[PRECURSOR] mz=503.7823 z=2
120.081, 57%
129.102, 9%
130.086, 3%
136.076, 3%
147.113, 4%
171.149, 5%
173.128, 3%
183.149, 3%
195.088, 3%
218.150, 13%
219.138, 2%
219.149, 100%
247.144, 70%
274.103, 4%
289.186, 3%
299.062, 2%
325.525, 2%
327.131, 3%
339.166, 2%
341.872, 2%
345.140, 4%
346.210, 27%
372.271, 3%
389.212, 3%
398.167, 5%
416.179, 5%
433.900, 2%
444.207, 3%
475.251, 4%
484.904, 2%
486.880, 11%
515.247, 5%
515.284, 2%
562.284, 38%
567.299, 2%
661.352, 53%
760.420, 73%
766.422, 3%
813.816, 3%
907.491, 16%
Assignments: 219.149: a2, 760.420: y8, 247.144: b2, 120.081: immonium F, 661.352: b6, 562.284: y6, 346.210: b3, 907.491: y9, 218.150: y2, 129.102: y1-H2O, 345.140: int SEGA, 147.113: y1, 274.103: int SEG, 475.251: y5, 289.186: y3, 130.086: y1-NH3
Candidates, best first:
  VFVVSEGAAK - high
PTMs: none; Chemical formula: C46H75N11O14; Error: +0.5 ppm; Explained intensity: 85%; Protein match: Capsular biosynthesis protein (THSYN_24190, A0A2K8UHB7); Location: 138-147; Organism: Candidatus Thiodictyon; Precursor neutral mass: 1005.550 Da

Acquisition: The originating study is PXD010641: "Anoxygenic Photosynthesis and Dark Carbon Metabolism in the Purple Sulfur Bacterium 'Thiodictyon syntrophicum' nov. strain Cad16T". Sample origin: Candidatus Thiodictyon syntrophicum str. Cad16. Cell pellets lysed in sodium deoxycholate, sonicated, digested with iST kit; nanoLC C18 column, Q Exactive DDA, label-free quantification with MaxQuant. Experimental condition: strain: Cad16T; genome: GCA_002813775.1; material: cells from in situ dialysis bag culture; medium: autotrophic Pfennig's medium II; setting: Lake Cadagno chemocline, in situ. Proteolysis was carried out with trypsin. Instrument: Q Exactive; fragmentation: HCD.